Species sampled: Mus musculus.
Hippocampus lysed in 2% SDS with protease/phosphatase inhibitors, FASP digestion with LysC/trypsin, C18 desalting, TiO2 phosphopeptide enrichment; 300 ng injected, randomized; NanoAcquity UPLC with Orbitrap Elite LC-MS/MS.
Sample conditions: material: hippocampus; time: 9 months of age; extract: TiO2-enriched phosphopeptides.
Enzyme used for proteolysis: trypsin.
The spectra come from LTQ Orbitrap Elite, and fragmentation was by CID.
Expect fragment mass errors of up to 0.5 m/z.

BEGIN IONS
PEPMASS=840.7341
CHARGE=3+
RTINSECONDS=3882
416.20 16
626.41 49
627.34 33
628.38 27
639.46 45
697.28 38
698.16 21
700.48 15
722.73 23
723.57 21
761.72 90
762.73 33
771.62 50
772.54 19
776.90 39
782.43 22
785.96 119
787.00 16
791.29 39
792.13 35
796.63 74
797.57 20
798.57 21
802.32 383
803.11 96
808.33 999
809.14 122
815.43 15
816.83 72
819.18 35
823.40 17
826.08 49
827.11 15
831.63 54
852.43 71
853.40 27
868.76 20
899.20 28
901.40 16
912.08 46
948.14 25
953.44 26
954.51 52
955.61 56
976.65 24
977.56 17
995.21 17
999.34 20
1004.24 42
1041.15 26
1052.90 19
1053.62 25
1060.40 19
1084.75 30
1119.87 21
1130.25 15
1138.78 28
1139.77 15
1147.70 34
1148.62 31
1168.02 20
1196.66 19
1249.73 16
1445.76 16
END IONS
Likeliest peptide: KGS[Phospho]SEESVDEDRGLVPEPLPTAK (0.60); alternatively KGSS[Phospho]EESVDEDRGLVPEPLPTAK (0.35)
Localization is not certain.
Protein match: Ankyrin-2 (Ank2, Q8C8R3)
Taxon: Mus musculus
Marked peaks (best match): y6 (626.41), y12(2+) (639.46), y14(2+) (761.72), precursor-98(3+) (808.33), y15(2+) (819.18), y8 (852.43), y8+i (853.40), y16(2+) (868.76), b17-98(2+) (899.20), b9-98 (901.40), y17(2+) (912.08), y18(2+) (976.65), b9 (999.34), b19-98(2+) (1004.24), y19(2+) (1041.15), y20(2+) (1084.75), b22-98(2+) (1138.78), y22-98(2+) (1147.70)